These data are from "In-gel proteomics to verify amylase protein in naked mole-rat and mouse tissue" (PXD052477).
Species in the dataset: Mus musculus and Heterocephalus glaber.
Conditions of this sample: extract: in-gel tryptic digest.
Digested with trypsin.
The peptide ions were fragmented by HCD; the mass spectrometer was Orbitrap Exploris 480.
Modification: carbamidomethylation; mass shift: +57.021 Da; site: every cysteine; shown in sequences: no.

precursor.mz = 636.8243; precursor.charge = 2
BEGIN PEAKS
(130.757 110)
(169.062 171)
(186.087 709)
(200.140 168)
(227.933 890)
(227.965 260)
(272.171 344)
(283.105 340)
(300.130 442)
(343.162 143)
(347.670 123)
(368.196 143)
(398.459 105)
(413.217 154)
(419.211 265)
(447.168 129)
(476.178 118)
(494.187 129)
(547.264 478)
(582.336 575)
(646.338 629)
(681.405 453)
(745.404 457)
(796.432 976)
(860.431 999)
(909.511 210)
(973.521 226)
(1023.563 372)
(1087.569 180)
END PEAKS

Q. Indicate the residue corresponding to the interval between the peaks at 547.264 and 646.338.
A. Spacing 99.074 -> valine (V), residue mass 99.068.

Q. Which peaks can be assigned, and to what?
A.
* 169.062 = b2-NH3
* 186.087 = b2
* 272.171 = y2
* 283.105 = b3-NH3
* 300.130 = b3
* 343.162 = int. NLD
* 413.217 = b4
* 419.211 = y3
* 547.264 = y4
* 582.336 = y5-CH4SO
* 646.338 = y5
* 681.405 = y6-CH4SO
* 745.404 = y6
* 796.432 = y7-CH4SO
* 860.431 = y7
* 909.511 = y8-CH4SO
* 973.521 = y8
* 1023.563 = y9-CH4SO
* 1087.569 = y9

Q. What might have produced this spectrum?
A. GQNLDVVQM(ox)PR
P(correct): 99%

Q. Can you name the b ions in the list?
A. b2, b3 and b4.